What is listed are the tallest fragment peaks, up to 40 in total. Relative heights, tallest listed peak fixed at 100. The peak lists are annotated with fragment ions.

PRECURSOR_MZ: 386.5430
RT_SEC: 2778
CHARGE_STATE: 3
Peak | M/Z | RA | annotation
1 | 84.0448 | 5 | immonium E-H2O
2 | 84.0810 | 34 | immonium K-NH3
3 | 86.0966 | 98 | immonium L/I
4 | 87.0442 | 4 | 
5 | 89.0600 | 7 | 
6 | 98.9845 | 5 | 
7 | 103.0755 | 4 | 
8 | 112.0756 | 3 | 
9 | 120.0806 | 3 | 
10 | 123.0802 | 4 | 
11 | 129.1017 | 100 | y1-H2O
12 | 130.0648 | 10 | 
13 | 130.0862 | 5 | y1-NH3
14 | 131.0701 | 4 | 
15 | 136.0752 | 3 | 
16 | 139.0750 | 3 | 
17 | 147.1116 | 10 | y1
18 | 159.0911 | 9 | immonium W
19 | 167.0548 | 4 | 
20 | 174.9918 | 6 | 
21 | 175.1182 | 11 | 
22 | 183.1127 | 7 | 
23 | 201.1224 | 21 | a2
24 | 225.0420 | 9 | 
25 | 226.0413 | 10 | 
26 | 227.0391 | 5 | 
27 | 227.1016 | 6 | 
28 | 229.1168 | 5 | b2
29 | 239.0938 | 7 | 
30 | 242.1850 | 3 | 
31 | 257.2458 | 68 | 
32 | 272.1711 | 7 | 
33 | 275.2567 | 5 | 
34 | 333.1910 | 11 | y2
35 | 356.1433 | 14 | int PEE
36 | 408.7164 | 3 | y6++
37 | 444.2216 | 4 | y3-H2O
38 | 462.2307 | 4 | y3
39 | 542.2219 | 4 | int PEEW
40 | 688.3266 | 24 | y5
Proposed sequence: LDLKPEEWK
ID confidence: very strong, 99%
Theoretical neutral mass: 1156.6128 Da
Source protein: Uncharacterized protein (NITMOv2_0040, A0A0K2G6L0)
Measured neutral mass: 1156.607 Da

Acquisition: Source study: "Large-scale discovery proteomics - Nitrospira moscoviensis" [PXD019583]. The analysed material came from Nitrospira moscoviensis. The sample: run type: fraction series; strain: M-1; genome: NZ_CP011801.1; material: cells; medium: NOB mineral salts medium with nitrite; setting: membrane bioreactor, steady state; extract: soluble protein fraction, high pH reversed-phase fractionated; fraction: high pH fraction 3. Proteins were proteolysed with trypsin. Measurements were performed with Q Exactive as the instrument.